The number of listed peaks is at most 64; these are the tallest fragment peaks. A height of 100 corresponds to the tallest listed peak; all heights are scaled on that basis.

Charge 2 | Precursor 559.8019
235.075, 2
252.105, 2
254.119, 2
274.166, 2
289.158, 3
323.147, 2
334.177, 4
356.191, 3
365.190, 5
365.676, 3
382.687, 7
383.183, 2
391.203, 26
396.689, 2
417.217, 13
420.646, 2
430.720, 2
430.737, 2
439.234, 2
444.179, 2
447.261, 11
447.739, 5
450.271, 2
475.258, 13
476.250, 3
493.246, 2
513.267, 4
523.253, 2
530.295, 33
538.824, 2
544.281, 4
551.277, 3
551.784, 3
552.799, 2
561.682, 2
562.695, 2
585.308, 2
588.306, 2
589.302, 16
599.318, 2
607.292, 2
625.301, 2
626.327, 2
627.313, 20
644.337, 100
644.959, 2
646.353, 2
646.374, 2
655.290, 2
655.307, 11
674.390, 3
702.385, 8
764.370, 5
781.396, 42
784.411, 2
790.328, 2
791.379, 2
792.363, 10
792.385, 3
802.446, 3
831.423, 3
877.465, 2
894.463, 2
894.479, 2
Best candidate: [Glu->pyro-Glu]-EILHNLQNR
Confidence in the match: 0.75
Lower-ranked matches: none found
Measured neutral mass: 1117.589 Da
Peak identities: 644.34 = y5, 781.40 = y6, 530.30 = y4, 391.20 = y6²⁺, 627.31 = y5-NH3, 589.30 = b5, 475.26 = b4, 417.22 = y3, 702.39 = b6, 382.69 = y6-NH3²⁺, 764.37 = y6-NH3, 447.74 = y7²⁺, 365.19 = internal-LHN, 513.27 = y4-NH3, 289.16 = y2, 356.19 = internal-NLQ, 674.39 = a6, 252.11 = internal-HN, 894.48 = y7, 439.23 = y7-NH3²⁺, 493.25 = internal-HNLQ

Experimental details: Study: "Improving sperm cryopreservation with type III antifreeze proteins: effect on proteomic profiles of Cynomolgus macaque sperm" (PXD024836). Experimental condition: organism: Macaca fascicularis; material: sperm. Proteolytic enzyme: trypsin. Acquired on timsTOF Pro.